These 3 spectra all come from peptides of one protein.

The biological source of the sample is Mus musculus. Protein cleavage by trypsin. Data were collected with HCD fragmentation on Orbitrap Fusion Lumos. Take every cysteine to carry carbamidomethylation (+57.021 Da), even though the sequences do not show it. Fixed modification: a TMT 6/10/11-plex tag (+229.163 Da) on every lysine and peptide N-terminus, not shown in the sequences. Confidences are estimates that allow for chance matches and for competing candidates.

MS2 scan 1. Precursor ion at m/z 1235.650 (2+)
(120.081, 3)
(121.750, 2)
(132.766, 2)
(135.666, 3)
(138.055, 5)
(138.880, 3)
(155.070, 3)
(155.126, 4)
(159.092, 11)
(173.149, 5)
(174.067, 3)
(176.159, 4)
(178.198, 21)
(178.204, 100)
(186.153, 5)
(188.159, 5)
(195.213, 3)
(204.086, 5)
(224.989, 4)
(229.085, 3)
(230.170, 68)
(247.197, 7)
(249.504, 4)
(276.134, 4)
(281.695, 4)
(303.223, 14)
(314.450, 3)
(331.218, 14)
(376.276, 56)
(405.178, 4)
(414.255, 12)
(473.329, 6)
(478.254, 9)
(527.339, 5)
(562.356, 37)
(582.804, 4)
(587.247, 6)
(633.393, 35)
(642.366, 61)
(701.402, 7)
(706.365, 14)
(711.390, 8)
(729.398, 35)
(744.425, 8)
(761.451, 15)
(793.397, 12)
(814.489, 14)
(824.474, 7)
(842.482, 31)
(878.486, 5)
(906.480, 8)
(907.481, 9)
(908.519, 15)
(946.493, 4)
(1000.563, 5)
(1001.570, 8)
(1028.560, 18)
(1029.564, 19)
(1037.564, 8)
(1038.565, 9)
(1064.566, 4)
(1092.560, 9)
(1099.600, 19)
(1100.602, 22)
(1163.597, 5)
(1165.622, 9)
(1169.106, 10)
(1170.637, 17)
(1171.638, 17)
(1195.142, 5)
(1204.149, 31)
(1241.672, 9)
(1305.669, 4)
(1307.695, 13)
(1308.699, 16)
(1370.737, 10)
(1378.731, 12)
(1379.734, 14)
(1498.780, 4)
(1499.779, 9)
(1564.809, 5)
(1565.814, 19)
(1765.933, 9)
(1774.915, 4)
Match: TM[+15.9949]LDSLWAAAQEFQAWK
Certainty: 99%
Fragment annotation:
230.170,whole tag
642.366,b4-CH4SO
376.276,y1
562.356,y2
729.398,b5-CH4SO
633.393,y3
842.482,b6-CH4SO
1100.602,b8-CH4SO+i
1099.600,b8-CH4SO
1029.564,b7-CH4SO+i
1028.560,b7-CH4SO
1171.638,b9-CH4SO+i
1170.637,b9-CH4SO
1308.699,y9+i
908.519,y5
761.451,y4
1379.734,y10+i
303.223,a1
331.218,b1
706.365,b4
1307.695,y9
1378.731,y10
414.255,b2-CH4SO
793.397,b5
159.092,imm W
1092.560,b7
478.254,b2
1165.622,y7
1038.565,y6+i
1241.672,b10-CH4SO
1037.564,y6
744.425,y4-NH3
906.480,b6
527.339,b3-CH4SO
1564.809,y11
1163.597,b8
878.486,a6
1305.669,b10
1498.780,b12-CH4SO
1064.566,a7
405.178,internal QEF
120.081,imm F

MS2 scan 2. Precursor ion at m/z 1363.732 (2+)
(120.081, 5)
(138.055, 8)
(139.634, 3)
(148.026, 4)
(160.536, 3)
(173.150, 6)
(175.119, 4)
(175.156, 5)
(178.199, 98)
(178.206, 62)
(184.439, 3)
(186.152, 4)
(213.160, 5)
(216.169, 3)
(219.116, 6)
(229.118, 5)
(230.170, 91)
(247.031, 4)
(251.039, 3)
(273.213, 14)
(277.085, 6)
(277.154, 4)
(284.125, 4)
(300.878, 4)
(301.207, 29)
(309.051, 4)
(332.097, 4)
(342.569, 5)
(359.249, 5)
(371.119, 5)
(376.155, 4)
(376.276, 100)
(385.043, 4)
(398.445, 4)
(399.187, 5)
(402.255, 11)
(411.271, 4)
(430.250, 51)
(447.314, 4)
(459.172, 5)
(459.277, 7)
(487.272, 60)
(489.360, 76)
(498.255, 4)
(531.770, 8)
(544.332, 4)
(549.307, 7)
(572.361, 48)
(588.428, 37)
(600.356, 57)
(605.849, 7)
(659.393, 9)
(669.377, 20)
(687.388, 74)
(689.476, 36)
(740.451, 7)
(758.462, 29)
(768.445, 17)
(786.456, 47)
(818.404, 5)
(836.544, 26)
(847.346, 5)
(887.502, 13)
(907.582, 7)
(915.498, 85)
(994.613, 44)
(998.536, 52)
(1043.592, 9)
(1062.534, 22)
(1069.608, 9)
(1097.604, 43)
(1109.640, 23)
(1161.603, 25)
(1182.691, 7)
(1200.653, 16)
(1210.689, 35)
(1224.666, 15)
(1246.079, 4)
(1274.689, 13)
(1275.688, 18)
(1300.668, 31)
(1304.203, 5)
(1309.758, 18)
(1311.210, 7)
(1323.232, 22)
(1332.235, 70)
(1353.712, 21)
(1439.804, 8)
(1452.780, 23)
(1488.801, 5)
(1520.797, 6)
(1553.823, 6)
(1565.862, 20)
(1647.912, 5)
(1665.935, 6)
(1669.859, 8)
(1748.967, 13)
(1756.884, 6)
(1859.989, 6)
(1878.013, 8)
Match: AEGISVEM[+15.9949]VIVEDDSAFTVLK
Certainty: 99%
Fragment annotation:
376.276,y1
230.170,whole tag
915.498,b7
489.360,y2
687.388,b5
487.272,b3
600.356,b4
998.536,b8-CH4SO
430.250,b2
572.361,a4
786.456,b6
994.613,y7
1097.604,b9-CH4SO
588.428,y3
689.476,y4
1210.689,b10-CH4SO
301.207,b1
758.462,a6
836.544,y5
1161.603,b9
1109.640,y8
1452.780,y11
1062.534,b8
1353.712,y10
669.377,b5-H2O
1565.862,y12
1309.758,b11-CH4SO
1275.688,b10+i
768.445,b6-H2O
1224.666,y9
273.213,a1
887.502,a7
1274.689,b10
402.255,a2
659.393,a5
907.582,y6
459.277,a3
277.085,internal EM[+15.9949]
1553.823,b13-CH4SO
213.160,internal VI
459.172,internal VEDD
1647.912,y13-NH3
120.081,imm F
359.249,y1-NH3
229.118,internal VE
376.155,internal VEM[+15.9949]

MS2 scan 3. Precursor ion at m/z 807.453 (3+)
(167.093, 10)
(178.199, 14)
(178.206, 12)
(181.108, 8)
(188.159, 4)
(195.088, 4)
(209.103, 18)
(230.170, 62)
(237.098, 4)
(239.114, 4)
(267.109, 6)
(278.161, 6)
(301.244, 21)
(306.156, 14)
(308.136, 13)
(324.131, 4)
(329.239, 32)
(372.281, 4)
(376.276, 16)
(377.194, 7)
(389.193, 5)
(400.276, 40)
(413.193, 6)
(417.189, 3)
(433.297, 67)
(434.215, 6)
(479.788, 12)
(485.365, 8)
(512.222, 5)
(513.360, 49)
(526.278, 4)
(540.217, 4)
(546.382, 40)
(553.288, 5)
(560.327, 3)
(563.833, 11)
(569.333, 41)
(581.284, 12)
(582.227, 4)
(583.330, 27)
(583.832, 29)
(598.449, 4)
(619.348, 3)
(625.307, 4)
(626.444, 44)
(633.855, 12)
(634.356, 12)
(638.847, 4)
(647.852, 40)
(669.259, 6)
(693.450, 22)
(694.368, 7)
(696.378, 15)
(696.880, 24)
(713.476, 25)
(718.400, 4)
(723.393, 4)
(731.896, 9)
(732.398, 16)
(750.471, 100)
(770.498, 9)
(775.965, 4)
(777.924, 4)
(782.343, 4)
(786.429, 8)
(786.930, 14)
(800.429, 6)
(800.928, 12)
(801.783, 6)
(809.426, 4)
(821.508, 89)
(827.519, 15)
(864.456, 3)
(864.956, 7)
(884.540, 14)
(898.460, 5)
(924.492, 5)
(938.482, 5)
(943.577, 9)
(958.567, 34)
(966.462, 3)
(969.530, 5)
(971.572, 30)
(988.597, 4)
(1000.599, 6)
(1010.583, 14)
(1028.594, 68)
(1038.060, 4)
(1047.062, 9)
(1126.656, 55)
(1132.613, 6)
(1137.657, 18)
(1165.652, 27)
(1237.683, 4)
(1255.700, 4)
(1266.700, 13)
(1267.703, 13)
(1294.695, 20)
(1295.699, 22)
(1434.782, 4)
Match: VALLSGGGSGHEPAHAGFIGK
Certainty: 99%
Fragment annotation:
750.471,y5
821.508,y6
1028.594,b10
433.297,y2
230.170,whole tag
1126.656,y9
513.360,b3
626.444,b4
647.852,b12(2+)
400.276,b2
546.382,y3
958.567,y7
329.239,b1
971.572,b9
583.832,b11(2+)+i
583.330,b11(2+)
1165.652,b11
713.476,b5
696.880,y11(2+)
1295.699,b12+i
693.450,y4
301.244,a1
1294.695,b12
209.103,internal AH
1137.657,a11
376.276,y1
827.519,b7
696.378,b13(2+)
884.540,b8
306.156,internal PAH
1010.583,b10-H2O
1266.700,a12
1267.703,a12+i
479.788,y7(2+)
581.284,internal PAHAGF
800.928,b15(2+)+i
563.833,y9(2+)
167.093,internal GH-CO
943.577,a9
770.498,b6
731.896,b14(2+)
485.365,a3
181.108,internal AH-CO
377.194,internal PAHA
801.783,precursor-NH3(3+)
800.429,b15(2+)
1000.599,a10
434.215,internal PAHAG
413.193,internal HAGF
267.109,internal HE
1255.700,y10
638.847,b12-H2O(2+)
372.281,a2
324.131,internal GHE
1237.683,y10-H2O
598.449,a4
195.088,internal GH
239.114,internal HE-CO
864.456,b17(2+)
619.348,y10-H2O(2+)

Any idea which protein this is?
Triokinase/FMN cyclase (Tkfc, Q8VC30).

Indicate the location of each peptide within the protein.
VALLSGGGSGHEPAHAGFIGK (49-69), AEGISVEMVIVEDDSAFTVLK (127-147), TMLDSLWAAAQEFQAWK (494-510).

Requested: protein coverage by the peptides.
Together they cover 59 out of 578 residues (10%).